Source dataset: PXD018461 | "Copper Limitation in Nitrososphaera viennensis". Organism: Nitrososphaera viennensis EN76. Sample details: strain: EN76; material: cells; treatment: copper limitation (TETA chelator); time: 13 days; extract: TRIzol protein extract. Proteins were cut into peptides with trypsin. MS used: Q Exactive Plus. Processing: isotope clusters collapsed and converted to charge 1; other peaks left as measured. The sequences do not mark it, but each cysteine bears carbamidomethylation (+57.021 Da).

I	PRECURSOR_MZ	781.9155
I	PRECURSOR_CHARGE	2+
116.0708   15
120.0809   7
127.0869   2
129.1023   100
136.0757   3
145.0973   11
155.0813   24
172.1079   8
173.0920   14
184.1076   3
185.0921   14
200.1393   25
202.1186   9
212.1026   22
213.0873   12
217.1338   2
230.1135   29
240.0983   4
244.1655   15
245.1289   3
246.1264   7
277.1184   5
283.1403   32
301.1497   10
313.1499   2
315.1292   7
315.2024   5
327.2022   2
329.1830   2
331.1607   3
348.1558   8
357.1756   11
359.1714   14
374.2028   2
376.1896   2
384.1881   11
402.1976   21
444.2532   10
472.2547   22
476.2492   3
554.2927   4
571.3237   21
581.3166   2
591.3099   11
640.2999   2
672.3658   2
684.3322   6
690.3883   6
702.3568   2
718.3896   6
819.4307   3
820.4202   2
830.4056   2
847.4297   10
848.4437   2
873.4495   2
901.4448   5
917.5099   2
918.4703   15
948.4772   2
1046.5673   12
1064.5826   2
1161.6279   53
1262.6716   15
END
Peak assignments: y1 at 116.0708, y2 at 244.1655, y3 at 315.2024, y4 at 444.2532, y5 at 591.3099, y6 at 690.3883, y8 at 917.5099, y9 at 1064.5826, y10 at 1161.6279, y10²⁺ at 581.3166, y11 at 1262.6716, b2 at 173.0920, b3 at 301.1497, b4 at 402.1976, b8 at 873.4495, y6-H2O at 672.3658, y9-H2O at 1046.5673, b2-H2O at 155.0813, b3-H2O at 283.1403, b4-H2O at 384.1881, a2 at 145.0973, a4 at 374.2028, AK internal at 200.1393, TQ-CO internal at 202.1186, TQ-H2O internal at 212.1026, PF-CO internal at 217.1338, TQ internal at 230.1135, PF internal at 245.1289, FE internal at 277.1184, TQT-H2O internal at 313.1499, NLV internal at 327.2022, EAK internal at 329.1830, TQT internal at 331.1607, FEA internal at 348.1558, PFN internal at 359.1714, VFE internal at 376.1896, PFNL internal at 472.2547, FEAK internal at 476.2492, PFNLV internal at 571.3237, PFNLVF internal at 718.3896, imm(F) at 120.0809
Sequence: ATQTPFNLVFEAKP (confidence 0.99)
Formula: C73H111N17O21 | Calculated mass: 1561.8140 Da | Error: +1.5 ppm | Explained intensity: 67% | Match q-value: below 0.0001 | Neutral mass: 1561.816 Da